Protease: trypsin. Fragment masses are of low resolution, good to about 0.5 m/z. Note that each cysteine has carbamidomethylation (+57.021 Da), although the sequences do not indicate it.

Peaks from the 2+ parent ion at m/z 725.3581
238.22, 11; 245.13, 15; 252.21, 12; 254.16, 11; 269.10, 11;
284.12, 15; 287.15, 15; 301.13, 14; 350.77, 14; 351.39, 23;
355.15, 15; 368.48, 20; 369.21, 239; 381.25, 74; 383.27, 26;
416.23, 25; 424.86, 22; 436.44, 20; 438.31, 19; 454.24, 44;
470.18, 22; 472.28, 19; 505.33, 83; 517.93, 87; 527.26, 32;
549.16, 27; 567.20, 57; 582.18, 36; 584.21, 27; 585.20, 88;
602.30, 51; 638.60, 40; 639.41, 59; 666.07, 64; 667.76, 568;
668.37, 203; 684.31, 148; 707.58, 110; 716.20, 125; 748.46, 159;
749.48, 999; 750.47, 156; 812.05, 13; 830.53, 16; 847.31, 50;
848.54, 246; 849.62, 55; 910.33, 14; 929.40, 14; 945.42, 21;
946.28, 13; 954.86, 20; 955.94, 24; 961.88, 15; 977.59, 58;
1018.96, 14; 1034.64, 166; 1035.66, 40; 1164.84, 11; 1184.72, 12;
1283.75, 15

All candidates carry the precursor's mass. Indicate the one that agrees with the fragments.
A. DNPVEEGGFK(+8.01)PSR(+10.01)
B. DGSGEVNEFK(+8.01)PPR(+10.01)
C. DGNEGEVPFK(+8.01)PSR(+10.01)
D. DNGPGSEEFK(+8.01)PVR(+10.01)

C
The b and y ions that match come to 7 for A, 4 for B, 15 for C and 7 for D.

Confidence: 0.99
Annotation: y3 369.21 | b4 416.23 | y7²⁺ 424.86 | y4 505.33 | y9²⁺ 517.93 | b6-H2O 584.21 | b6-NH3 585.20 | b6 602.30 | y11²⁺ 639.41 | y12²⁺ 667.76 | b7-NH3 684.31 | precursor-H2O²⁺ 716.20 | y6 749.48 | y6 isotope 750.47 | y7 848.54 | y7 isotope 849.62 | b9 945.42 | b9 isotope 946.28 | y8 977.59 | y9 1034.64 | y9 isotope 1035.66